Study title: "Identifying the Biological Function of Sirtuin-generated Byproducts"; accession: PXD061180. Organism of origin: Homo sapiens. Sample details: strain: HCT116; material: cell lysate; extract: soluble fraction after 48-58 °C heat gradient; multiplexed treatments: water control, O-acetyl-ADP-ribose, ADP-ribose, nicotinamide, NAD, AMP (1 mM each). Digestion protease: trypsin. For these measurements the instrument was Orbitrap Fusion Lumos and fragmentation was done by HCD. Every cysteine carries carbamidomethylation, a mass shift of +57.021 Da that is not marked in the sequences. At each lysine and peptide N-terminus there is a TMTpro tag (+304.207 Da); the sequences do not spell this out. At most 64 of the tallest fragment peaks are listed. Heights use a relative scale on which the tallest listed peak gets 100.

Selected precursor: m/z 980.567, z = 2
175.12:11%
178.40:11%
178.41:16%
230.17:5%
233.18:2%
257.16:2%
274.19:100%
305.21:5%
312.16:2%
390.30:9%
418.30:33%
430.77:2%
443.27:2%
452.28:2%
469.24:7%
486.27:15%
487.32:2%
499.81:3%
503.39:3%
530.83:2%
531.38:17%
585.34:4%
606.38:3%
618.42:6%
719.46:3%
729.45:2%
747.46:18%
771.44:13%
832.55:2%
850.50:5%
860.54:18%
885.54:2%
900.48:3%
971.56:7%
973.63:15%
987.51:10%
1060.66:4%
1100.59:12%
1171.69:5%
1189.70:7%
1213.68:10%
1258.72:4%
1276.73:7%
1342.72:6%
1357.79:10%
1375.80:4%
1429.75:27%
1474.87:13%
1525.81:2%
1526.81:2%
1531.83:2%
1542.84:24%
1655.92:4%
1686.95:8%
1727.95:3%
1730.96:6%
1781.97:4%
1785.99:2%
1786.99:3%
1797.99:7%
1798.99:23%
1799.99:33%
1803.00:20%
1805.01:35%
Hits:
- LISEILSESVVPDVR [99%]
Mods: only the fixed ones; Matched intensity: 69%; Bonds covered: 13 of 14; Protein: SWI/SNF-related matrix-associated actin-dependent regulator of chromatin subfamily E member 1 (SMARCE1, Q969G3); Location: 202-216
Marked peaks:
- y1, 175.12
- y2-NH3, 257.16
- y2, 274.19
- cleaved tag, 305.21
- internal VPD, 312.16
- a1, 390.30
- b1, 418.30
- y4-NH3, 469.24
- y4, 486.27
- a2, 503.39
- b2, 531.38
- y5, 585.34
- b3, 618.42
- a4, 719.46
- b4-H2O, 729.45
- b4, 747.46
- y7, 771.44
- a5, 832.55
- b5, 860.54
- y8, 900.48
- p-H2O^2, 971.56
- b6, 973.63
- y9, 987.51
- b7, 1060.66
- y10, 1100.59
- b8-H2O, 1171.69
- b8, 1189.70
- y11, 1213.68
- b9-H2O, 1258.72
- b9, 1276.73
- y12, 1342.72
- b10-H2O, 1357.79
- b10, 1375.80
- y13, 1429.75
- b11, 1474.87
- y14-NH3, 1525.81
- y14-NH3 iso1, 1526.81
- y14, 1542.84
- b13, 1686.95